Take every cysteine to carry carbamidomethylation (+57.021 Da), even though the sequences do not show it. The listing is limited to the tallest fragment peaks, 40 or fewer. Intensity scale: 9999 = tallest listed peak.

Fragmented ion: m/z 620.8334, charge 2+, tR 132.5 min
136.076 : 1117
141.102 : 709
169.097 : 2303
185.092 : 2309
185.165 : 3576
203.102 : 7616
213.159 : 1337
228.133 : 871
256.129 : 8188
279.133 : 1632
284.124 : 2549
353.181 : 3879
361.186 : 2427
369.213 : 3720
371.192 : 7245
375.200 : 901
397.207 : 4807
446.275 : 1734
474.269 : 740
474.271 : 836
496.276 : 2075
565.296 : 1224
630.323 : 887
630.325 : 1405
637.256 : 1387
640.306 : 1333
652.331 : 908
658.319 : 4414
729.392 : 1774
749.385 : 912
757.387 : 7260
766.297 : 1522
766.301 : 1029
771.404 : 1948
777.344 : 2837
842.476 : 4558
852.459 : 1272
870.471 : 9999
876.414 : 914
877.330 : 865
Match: VIGGFPEGIPASP
Chance of being right: 0.90
Alternatives: none in contention
Intensity explained: 75% | Backbone bonds with an ion: 5 of 12 | Measured neutral mass: 1239.652 Da | Termini: one end was not made by the enzyme | Order taken from the database: V1-I2, G3-F5, P6-G8, P10-A11, S12-P13
Fragment ions:
141.102 int(PA-CO)
169.097 int(PA)
185.092 y2-H2O
185.165 a2
203.102 y2
213.159 b2
228.133 int(IGG)
256.129 y3-H2O
284.124 int(PEG)
353.181 y4-H2O
369.213 int(IPAS)
371.192 y4
375.200 int(IGGF)
397.207 int(PEGI)
446.275 a5
474.271 b5
565.296 int(PEGIPA)
652.331 y7-H2O
729.392 a8
749.385 y8-H2O
757.387 b8
842.476 a9
852.459 b9-H2O
870.471 b9

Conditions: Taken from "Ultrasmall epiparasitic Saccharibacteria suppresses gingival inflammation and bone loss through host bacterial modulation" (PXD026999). Biological source: Schaalia odontolytica. The study asks how association with the ultrasmall epibiont Saccharibacteria (TM7) changes its host bacterium Schaalia odontolytica XH001 and its ability to induce periodontal inflammation. Cell wall proteomes of XH001 cultures with and without the TM7 epibiont (5 biological replicates each) were compared by nanoLC-MS/MS. Sample conditions: material: cell wall; medium: brain heart infusion (BHI) broth; time: 24 h growth; extract: mutanolysin-released cell wall proteins. The proteins underwent trypsin digestion. Measurements were performed with Orbitrap Fusion as the instrument.